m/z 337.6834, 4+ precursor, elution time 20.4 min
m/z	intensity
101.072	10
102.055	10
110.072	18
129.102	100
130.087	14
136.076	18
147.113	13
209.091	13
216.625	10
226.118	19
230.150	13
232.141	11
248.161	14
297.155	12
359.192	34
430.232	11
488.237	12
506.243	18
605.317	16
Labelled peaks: y1 +K = 147.113, y2 +T = 248.161, y4 +EE = 506.243, y5 +V = 605.317, b2 +KT = 230.150, b3 +E = 359.192, b4 +A = 430.232, y1-H2O = 129.102, y1-NH3 = 130.087, y4-H2O = 488.237, Imm-E = 102.055
Likeliest peptide: KTEAANKVEETK (high)
Modifications: none; Monoisotopic mass: 1346.7042 Da; Precursor error: +0.2 ppm; Matched intensity: 70%; Cleavages seen: 7 of 11; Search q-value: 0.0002; Protein: Protein ZEO1 (ZEO1, Q08245); Location: 70-81; Organism: Saccharomyces cerevisiae; Neutral mass: 1346.704 Da; Order not shown by the fragments: K1-T2, A5-K7

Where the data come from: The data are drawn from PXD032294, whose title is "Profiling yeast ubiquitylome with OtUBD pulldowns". The analysed material came from Saccharomyces cerevisiae. Conditions of this sample: material: whole cell lysate, affinity pulldown eluate; medium: YPD; time: mid-exponential phase. The proteins were cleaved with trypsin. Data were collected on Q Exactive.